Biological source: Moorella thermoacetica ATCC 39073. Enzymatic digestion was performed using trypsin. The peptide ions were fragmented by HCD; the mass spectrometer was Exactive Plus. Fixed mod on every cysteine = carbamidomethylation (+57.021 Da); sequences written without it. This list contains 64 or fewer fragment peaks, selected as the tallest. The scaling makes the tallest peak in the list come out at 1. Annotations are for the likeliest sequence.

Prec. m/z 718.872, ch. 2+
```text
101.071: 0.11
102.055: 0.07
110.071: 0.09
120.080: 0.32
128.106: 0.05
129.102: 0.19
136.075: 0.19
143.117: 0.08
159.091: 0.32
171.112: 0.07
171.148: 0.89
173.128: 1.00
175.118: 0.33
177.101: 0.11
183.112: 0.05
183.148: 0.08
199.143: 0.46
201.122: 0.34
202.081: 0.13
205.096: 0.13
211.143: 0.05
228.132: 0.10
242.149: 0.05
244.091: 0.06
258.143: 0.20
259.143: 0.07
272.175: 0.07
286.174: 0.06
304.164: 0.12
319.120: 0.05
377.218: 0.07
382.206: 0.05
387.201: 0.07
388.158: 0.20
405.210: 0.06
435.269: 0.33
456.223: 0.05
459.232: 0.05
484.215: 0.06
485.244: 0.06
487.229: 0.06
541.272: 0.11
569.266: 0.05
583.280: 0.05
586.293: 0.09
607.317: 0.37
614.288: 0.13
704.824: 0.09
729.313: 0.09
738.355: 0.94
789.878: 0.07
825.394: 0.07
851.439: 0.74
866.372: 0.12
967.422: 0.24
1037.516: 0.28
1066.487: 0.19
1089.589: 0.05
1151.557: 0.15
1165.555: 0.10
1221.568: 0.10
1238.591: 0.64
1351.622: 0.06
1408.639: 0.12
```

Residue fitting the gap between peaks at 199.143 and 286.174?
A difference of 87.031 is observed; it matches serine (S), residue mass 87.032.

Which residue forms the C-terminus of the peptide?
Arginine, R.

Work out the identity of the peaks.
120.08 [immonium F], 159.09 [immonium W], 171.15 [a(2)], 175.12 [y(1)], 199.14 [b(2)], 202.08 [internal SN], 286.17 [b(3)], 382.21 [b(4)-H2O], 388.16 [internal SNW], 435.27 [y(3)], 487.23 [internal VSNW], 569.27 [b(5)-NH3], 586.29 [b(5)], 607.32 [y(5)], 738.36 [y(6)], 851.44 [y(7)], 1037.52 [y(8)], 1151.56 [y(9)], 1221.57 [y(10)-NH3], 1238.59 [y(10)]

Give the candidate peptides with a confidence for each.
  VVSNWIMGDFLR	99%